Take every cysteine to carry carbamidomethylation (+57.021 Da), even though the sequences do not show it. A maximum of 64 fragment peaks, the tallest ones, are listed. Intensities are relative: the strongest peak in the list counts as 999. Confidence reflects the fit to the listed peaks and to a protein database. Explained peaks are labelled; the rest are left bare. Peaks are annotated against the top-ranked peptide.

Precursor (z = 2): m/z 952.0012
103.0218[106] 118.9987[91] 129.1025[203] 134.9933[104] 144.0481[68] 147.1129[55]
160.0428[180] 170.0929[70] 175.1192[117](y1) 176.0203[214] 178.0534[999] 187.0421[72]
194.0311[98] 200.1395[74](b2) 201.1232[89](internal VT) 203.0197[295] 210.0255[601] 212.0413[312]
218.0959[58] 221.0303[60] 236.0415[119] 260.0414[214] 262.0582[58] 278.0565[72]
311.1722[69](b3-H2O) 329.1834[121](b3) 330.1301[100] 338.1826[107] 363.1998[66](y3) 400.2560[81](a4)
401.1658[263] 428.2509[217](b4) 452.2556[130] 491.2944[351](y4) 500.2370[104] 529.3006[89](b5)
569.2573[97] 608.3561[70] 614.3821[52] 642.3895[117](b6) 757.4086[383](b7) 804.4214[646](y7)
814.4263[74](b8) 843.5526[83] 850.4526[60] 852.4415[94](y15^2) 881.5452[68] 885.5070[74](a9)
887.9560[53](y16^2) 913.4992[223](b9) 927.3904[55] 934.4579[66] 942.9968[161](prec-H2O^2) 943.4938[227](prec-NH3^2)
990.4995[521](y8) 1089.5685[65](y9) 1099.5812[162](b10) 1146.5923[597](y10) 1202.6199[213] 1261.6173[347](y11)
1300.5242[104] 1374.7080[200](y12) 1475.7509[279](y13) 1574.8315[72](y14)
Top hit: KAEVTLDGVWPTDKTSR
ID confidence: 0.99
Theoretical neutral mass: 1901.9847 Da | Precursor error: +1.7 ppm | Observed mass: 1901.988 Da

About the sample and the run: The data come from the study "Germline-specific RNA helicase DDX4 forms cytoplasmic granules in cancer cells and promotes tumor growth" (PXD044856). Sample from Homo sapiens. Experimental condition: treatment: anti-DDX4 immunoprecipitation; extract: immunoprecipitate. The peptides result from digestion with trypsin. For these measurements the instrument was LTQ Orbitrap Elite and fragmentation was done by HCD.